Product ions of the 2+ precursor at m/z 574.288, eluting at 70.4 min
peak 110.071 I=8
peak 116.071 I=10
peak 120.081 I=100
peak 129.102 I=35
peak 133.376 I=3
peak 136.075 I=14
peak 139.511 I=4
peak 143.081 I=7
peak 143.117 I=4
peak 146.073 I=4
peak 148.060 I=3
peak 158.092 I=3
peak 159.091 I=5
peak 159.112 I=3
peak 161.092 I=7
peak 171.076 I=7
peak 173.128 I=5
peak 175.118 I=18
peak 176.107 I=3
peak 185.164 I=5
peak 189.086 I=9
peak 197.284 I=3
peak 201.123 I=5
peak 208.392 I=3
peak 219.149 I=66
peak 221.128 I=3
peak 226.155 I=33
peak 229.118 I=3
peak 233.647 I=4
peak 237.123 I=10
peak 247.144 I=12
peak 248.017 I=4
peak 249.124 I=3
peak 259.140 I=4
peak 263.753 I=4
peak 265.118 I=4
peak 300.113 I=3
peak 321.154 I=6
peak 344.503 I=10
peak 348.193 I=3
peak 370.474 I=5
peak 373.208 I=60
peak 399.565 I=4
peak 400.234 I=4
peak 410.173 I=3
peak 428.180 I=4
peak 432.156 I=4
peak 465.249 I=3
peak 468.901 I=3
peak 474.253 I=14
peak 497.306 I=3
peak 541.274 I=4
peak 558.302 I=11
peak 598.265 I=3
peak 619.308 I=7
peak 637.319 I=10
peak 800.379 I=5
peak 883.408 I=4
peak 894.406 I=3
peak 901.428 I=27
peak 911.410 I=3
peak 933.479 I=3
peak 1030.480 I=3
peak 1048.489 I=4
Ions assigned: y1+ +E (148.060), y3+ +PK (373.208), y4+ +T (474.253), y5+ +Y (637.319), y6+ +Y (800.379), y7+ +T (901.428), y8+ +F (1048.489), b2+ +VF (247.144), b3+ +T (348.193), y4-NH3++ (229.118), y5-H2O+ (619.308), y7-H2O+ (883.408), y8-H2O+ (1030.480), a2+ (219.149), int(FT-CO) (221.128), int(PK) (226.155), int(TY-CO) (237.123), int(FT) (249.124), int(TY) (265.118), int(TYY-H2O) (410.173), int(TYY) (428.180), imm(F) (120.081), imm(Y) (136.075)
Proposed sequence: VFTYYTPKE
Probability: 0.99
PTMs: none | Formula: C56H78N10O16 | Cleavages seen: 7 of 8 | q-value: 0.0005 | Source protein: Glycerol-3-phosphate acyltransferase (plsB, P58130) | Position in protein: 91-99 | Peptide ends: one end was not made by the enzyme | Order not fixed by the main ion series: P7-K8

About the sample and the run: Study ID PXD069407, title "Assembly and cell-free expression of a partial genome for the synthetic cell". Sample details: material: cell-free expression reaction (PURE system); time: 16 h at 37 °C; extract: tryptic digest. Enzymatic digestion was performed using trypsin. The spectra were recorded on Q Exactive.